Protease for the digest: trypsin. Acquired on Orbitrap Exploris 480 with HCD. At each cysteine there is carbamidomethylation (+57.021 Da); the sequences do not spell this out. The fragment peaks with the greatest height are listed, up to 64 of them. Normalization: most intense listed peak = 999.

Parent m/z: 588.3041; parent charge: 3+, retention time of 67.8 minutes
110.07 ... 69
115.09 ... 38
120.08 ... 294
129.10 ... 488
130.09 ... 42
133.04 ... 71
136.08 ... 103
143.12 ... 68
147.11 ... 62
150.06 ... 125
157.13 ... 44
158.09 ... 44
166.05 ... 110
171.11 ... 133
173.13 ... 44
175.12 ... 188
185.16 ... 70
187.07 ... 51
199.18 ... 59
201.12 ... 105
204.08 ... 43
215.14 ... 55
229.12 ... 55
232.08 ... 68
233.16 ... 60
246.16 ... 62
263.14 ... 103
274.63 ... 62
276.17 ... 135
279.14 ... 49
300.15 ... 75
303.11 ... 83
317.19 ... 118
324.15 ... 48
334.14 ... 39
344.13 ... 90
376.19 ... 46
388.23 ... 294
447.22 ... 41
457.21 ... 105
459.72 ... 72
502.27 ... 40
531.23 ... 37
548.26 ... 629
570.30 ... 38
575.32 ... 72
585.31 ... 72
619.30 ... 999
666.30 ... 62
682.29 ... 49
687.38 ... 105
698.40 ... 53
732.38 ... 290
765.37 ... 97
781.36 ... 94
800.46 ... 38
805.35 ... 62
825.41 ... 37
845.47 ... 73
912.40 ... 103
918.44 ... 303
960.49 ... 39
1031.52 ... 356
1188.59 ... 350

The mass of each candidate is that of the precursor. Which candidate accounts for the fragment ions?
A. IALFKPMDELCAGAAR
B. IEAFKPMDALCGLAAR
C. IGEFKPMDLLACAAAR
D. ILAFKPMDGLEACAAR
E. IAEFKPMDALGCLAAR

(C)
Matched ions (b and y): 4 for A, 4 for B, 19 for C, 6 for D and 4 for E.

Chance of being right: 0.99
Peak labels:
175.12 y1
246.16 y2
317.19 y3
388.23 y4
548.26 y5
274.63 y5(2+)
619.30 y6
732.38 y7
845.47 y8
960.49 y9
1188.59 y11
825.41 y15(2+)
171.11 b2
300.15 b3
447.22 b4
575.32 b5
918.44 b8
459.72 b8(2+)
1031.52 b9
158.09 y1-NH3
531.23 y5-NH3
143.12 a2
187.07 int(GE)
201.12 int(DL-CO)
204.08 int(AC-CO)
229.12 int(DL)
232.08 int(AC)
276.17 int(FK)
303.11 int(ACA)
334.14 int(GEF)
344.13 int(PMD)
457.21 int(PMDL)
502.27 int(EFKP)
570.30 int(PMDLL)
120.08 imm F
133.04 imm C(cam)